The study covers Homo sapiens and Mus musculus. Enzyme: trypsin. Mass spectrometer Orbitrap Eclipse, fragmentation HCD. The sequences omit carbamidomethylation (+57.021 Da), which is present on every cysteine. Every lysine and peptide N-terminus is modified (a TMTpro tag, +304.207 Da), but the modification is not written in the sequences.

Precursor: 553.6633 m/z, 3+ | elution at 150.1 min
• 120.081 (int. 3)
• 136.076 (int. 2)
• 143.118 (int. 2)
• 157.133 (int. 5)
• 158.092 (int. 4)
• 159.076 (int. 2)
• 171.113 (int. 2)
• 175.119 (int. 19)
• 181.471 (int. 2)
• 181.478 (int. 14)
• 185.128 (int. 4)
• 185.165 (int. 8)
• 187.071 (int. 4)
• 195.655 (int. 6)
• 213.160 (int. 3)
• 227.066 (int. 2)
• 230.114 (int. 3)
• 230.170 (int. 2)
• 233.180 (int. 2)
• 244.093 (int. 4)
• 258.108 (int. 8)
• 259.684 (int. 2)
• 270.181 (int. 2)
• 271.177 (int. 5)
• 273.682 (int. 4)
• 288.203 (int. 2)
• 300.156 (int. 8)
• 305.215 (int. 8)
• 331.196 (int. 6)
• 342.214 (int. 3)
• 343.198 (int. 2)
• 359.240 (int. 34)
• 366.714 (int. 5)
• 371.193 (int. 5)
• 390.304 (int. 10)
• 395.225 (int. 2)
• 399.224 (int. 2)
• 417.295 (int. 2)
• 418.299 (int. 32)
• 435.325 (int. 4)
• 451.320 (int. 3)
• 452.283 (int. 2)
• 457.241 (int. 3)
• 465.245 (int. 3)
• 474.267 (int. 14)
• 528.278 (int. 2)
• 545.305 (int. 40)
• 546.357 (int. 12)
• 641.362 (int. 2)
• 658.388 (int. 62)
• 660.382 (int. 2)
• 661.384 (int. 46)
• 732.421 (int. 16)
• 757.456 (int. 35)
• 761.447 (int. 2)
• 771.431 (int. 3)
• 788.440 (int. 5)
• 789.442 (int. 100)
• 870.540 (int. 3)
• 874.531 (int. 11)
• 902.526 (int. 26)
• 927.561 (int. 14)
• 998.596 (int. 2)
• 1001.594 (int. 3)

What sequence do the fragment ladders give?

Precursor neutral mass is 1657.968 Da (m/z 553.6633, charge state 3+).

y series read C-terminus first; origin at water plus a proton (19.018):
y1 175.119: +156.101 = R
y2 288.203: +113.084 = L/I
y3 359.240: +71.037 = A
y4 474.267: +115.027 = D
y5 545.305: +71.038 = A
y6 658.388: +113.083 = L/I
y7 757.456: +99.068 = V
y8 870.540: +113.084 = L/I
y9 927.561: +57.021 = G
y10 998.596: +71.035 = A
Delta mass, final y ion to intact peptide (MH+): 660.38 = a gap of unknown composition

The b series goes from the N-terminus, and its starting value is a proton (1.007):
b1 418.299: +417.292 = L/I with the terminal +304.21
b2 546.357: +128.058 = Q
b3 661.384: +115.027 = D
b4 732.421: +71.037 = A
b5 789.442: +57.021 = G
b6 902.526: +113.084 = L/I
b7 1001.594: +99.068 = V

The matching peptide is IQDAGLVLADALR; 1657.969 Da is its calculated mass. The masses do not tell L from I, so that choice is not read from the ladders.

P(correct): 0.99
Ions assigned: 143.12 (internal GL-CO), 157.13 (internal LA-CO), 158.09 (y(1)-NH3), 159.08 (internal DA-CO), 171.11 (internal GL), 175.12 (y(1)), 185.13 (internal LA), 185.17 (internal LV-CO), 187.07 (internal DA), 213.16 (internal LV), 244.09 (internal QD), 258.11 (internal ADA), 270.18 (internal GLV), 271.18 (y(2)-NH3), 288.20 (y(2)), 300.16 (internal LAD), 305.22 (intact tag), 342.21 (y(3)-NH3), 359.24 (y(3)), 371.19 (internal LADA), 390.30 (a(1)), 399.22 (internal VLAD), 418.30 (b(1)), 457.24 (y(4)-NH3), 474.27 (y(4)), 528.28 (y(5)-NH3), 545.31 (y(5)), 546.36 (b(2)), 641.36 (y(6)-NH3), 658.39 (y(6)), 661.38 (b(3)), 732.42 (b(4)), 757.46 (y(7)), 761.45 (a(5)), 771.43 (b(5)-H2O), 789.44 (b(5)), 870.54 (y(8)), 874.53 (a(6)), 902.53 (b(6)), 927.56 (y(9)), 998.60 (y(10)), 1001.59 (b(7))